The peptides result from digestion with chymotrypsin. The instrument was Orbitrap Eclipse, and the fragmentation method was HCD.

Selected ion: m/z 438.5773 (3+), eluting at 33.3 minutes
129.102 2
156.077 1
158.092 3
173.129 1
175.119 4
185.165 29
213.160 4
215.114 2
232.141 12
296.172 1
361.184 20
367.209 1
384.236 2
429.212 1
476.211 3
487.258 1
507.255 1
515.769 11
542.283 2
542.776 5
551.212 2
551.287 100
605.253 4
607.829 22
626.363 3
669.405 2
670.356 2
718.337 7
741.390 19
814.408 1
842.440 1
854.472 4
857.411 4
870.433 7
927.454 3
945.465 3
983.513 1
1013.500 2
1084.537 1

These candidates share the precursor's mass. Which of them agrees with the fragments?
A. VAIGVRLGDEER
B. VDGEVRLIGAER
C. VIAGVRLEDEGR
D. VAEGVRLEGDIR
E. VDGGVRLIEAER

The answer is C, VIAGVRLEDEGR.

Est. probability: 99%
Peak identities: 158.092 (y1-NH3), 175.119 (y1), 185.165 (a2), 213.160 (b2), 215.114 (y2-NH3), 232.141 (y2), 361.184 (y3), 384.236 (int. AGVR), 429.212 (y7-NH3²⁺), 476.211 (y4), 487.258 (y8²⁺), 507.255 (y9-NH3²⁺), 515.769 (y9²⁺), 542.283 (y10-H2O²⁺), 542.776 (y10-NH3²⁺), 551.287 (y10²⁺), 605.253 (y5), 607.829 (y11²⁺), 718.337 (y6), 857.411 (y7-NH3), 1013.500 (y9-NH3), 1084.537 (y10-NH3)